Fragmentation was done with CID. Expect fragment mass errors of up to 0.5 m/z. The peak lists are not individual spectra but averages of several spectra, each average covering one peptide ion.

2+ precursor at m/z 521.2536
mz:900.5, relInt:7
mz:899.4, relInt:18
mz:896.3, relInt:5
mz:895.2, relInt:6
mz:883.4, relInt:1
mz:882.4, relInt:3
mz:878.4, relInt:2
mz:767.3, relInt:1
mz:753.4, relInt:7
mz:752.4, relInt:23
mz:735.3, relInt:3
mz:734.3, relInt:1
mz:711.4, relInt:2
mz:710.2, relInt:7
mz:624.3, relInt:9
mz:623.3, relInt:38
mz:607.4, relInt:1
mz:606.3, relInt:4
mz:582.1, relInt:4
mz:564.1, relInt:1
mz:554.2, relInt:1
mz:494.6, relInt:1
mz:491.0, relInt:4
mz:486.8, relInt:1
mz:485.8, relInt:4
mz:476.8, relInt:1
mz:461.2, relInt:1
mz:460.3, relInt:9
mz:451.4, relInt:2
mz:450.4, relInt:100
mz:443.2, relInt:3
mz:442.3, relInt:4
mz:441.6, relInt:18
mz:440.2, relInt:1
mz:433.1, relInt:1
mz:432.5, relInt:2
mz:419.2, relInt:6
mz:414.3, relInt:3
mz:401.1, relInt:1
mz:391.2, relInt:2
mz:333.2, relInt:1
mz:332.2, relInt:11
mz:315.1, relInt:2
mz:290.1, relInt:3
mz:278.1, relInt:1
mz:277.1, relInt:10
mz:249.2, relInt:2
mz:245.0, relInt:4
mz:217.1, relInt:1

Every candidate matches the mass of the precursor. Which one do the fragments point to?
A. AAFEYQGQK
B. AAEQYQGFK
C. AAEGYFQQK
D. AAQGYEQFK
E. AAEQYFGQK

Option A, AAFEYQGQK.

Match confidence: secure
Peak annotations:
m/z 290.1: b3
m/z 332.2: y3
m/z 419.2: b4
m/z 442.3: y4-H2O
m/z 450.4: y7²⁺
m/z 460.3: y4
m/z 461.2: y4 isotope
m/z 485.8: y8²⁺
m/z 582.1: b5
m/z 606.3: y5-NH3
m/z 607.4: y5-NH3 isotope
m/z 623.3: y5
m/z 624.3: y5 isotope
m/z 710.2: b6
m/z 735.3: y6-NH3
m/z 752.4: y6
m/z 753.4: y6 isotope
m/z 882.4: y7-NH3
m/z 883.4: y7-NH3 isotope
m/z 899.4: y7
m/z 900.5: y7 isotope